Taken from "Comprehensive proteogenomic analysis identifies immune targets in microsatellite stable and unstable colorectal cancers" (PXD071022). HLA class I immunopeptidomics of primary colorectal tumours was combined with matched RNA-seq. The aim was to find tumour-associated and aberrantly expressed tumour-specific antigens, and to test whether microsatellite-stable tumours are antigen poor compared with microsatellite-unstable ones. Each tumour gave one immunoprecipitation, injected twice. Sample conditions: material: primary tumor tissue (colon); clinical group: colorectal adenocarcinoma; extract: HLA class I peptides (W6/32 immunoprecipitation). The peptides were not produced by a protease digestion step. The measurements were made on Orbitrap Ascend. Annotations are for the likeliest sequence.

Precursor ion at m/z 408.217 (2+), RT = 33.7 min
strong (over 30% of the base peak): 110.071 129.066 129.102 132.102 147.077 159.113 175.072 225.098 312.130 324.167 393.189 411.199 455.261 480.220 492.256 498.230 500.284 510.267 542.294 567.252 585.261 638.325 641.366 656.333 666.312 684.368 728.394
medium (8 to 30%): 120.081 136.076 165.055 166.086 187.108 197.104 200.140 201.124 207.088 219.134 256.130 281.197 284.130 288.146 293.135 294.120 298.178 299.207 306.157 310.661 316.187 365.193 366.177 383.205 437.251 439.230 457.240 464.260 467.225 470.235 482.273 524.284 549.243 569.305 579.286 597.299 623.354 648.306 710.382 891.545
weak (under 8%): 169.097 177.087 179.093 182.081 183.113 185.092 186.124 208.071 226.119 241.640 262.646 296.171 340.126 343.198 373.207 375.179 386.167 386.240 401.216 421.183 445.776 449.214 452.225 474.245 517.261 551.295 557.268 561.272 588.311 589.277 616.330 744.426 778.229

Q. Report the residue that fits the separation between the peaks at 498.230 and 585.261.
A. That is a gap of 87.031, so it matches serine (S) (residue mass 87.032).

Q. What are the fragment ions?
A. 132.102: y1 +L; 455.261: y4 +HSV; 542.294: y5 +S; 641.366: y6 +V; 728.394: y7 +S; 175.072: b2 +SS; 498.230: b5 +VSH; 585.261: b6 +S; 293.135: b6++; 437.251: y4-H2O; 524.284: y5-H2O; 262.646: y5-H2O++; 623.354: y6-H2O; 710.382: y7-H2O; 256.130: b3-H2O; 480.220: b5-H2O; 567.252: b6-H2O; 284.130: b6-H2O++; 147.077: a2; 470.235: a5; 557.268: a6; 294.120: internal SHS-H2O; 306.157: internal VSH-H2O; 312.130: internal SHS; 324.167: internal VSH; 411.199: internal SVSH; 110.071: imm. H

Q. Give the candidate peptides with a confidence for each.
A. SSVSHSVL, almost certain
Apparently also in the isolation window: AKVSGGPSL, charge 2, m/z 408.23; its peaks: 200.140: b2; 219.134: y2; 299.207: b3; 316.187: y3; 373.207: y4; 386.240: b4; 500.284: b6; 517.261: y6; 616.330: y7; 684.368: b8; 744.426: y8